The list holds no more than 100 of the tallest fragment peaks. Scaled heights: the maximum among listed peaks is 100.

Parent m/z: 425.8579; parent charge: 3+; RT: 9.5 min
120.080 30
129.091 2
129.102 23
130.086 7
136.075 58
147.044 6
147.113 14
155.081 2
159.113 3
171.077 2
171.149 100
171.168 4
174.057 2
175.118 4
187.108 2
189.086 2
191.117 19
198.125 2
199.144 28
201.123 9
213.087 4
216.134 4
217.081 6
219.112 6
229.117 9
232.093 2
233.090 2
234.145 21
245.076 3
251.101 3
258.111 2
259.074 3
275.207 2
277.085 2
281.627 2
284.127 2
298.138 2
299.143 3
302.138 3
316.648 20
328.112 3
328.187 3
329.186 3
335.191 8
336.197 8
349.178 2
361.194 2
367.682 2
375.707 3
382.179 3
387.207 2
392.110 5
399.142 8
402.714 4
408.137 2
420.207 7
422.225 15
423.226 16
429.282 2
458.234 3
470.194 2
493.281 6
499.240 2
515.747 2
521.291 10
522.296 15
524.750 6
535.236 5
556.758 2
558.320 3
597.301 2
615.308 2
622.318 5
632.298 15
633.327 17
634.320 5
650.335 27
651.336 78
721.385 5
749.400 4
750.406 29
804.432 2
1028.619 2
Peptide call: YDEM(ox)VEAM(ox)KK, 90%
Modified residues: oxidation on M4 and oxidation on M8
Monoisotopic mass: 1274.5523 Da
Observed mass: 1274.552 Da
Order not shown by the fragments: A7-M8
Peak annotations:
y1: 147.11
y2: 275.21
y4: 493.28
y5: 622.32
y6: 721.39
y6(2+): 361.19
y8(2+): 499.24
y9(2+): 556.76
b3: 408.14
y1-H2O: 129.10
y1-NH3: 130.09
y4-CH4SO: 429.28
y5-CH4SO: 558.32
y7-CH4SO: 804.43
y9-CH4SO(2+): 524.75
a2: 251.10
imm. Y: 136.08
Probably mixed in: VVEVSTSK [z=2] - b2 199.14, y2 234.15, b3 328.19, y3 335.19, y4 422.23, y5 521.29, y6 650.34, y7 749.40

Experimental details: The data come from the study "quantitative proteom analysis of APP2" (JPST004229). Taxonomy: Arabidopsis thaliana. The study examines how Rubisco large subunit (RbcL) in Arabidopsis is processed at its N-terminus by chloroplast aminopeptidases (MetAP1C, AMPP2) and the acetyltransferase GNAT7. It asks how disrupting this pathway affects Rubisco assembly, stimulation and stability. This dataset is a quantitative proteome analysis related to AMPP2. The digesting enzyme was trypsin. Measured on Orbitrap Exploris 480 (HCD).